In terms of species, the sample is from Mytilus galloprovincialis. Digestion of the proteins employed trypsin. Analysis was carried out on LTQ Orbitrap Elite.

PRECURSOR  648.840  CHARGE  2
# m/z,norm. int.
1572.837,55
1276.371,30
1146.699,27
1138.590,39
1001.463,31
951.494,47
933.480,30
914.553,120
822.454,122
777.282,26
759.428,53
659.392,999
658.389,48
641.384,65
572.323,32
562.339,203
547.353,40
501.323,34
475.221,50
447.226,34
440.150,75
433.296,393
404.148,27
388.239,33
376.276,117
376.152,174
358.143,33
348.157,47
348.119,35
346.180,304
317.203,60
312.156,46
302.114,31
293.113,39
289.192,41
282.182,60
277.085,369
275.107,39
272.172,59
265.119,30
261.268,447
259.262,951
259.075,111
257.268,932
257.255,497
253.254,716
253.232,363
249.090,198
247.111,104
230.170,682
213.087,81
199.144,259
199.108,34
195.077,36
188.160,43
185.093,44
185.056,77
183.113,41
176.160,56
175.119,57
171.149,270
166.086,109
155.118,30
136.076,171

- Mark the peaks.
  376.276: y1 +K(tmt), 433.296: y2 +G, 562.339: y3 +E, 659.392: y4 +P, 822.454: y5 +Y, 951.494: y6 +E, 199.144: b2 +VV, 346.180: b3 +M(ox), 475.221: b4 +E, 641.384: y4-H2O, 933.480: y6-H2O, 282.182: b3-CH4SO, 171.149: a2, 447.226: a4, 358.143: VM(ox)E-H2O internal, 376.152: VM(ox)E internal, 440.150: M(ox)EY internal, 136.076: imm(Y), 230.170: tag ion

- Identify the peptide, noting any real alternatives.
  VVM(ox)EYPEGK(tmt) (prob. 99%)

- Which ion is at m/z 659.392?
  m/z 659.392, ion y4, the last 4 residues (PEGK), charge 1+.

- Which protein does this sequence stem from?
  Vitellinogen open beta-sheet domain-containing protein (MGAL_10B011716, A0A8B6HL13), residues 1354 to 1362 (shared; other genes: 1).